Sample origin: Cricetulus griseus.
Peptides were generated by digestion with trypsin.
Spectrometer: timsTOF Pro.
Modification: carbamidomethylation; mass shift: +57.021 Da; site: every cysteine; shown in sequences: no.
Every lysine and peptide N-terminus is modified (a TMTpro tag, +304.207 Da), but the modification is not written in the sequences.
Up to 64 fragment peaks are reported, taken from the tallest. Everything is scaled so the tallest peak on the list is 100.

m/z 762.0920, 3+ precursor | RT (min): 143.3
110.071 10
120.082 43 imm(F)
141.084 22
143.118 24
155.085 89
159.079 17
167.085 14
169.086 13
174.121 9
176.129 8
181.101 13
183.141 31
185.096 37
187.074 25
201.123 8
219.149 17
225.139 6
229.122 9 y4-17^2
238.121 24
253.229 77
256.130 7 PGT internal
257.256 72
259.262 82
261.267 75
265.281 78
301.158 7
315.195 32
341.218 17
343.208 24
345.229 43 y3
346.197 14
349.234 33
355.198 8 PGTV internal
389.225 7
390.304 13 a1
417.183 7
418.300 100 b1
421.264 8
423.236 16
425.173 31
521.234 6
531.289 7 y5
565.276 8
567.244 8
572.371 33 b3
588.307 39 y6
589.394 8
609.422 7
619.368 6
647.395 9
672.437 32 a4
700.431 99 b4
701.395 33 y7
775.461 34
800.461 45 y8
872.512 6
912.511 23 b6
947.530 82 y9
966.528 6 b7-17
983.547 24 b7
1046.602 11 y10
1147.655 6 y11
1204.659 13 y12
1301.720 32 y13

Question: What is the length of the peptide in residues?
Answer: Number of residues: 20.

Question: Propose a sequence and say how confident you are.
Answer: LPGQPDAPGTVFVLGGEGLR (confidence 99%)

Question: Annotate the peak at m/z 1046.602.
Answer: The ion observed at m/z 1046.602 is y10. It represents the last 10 residues (VFVLGGEGLR), charge 1+.

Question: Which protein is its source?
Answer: Chronophin (Pdxp, A0A3L7I513), residues 100 to 119.

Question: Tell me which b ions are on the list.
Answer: b1, b3, b4, b6 and b7.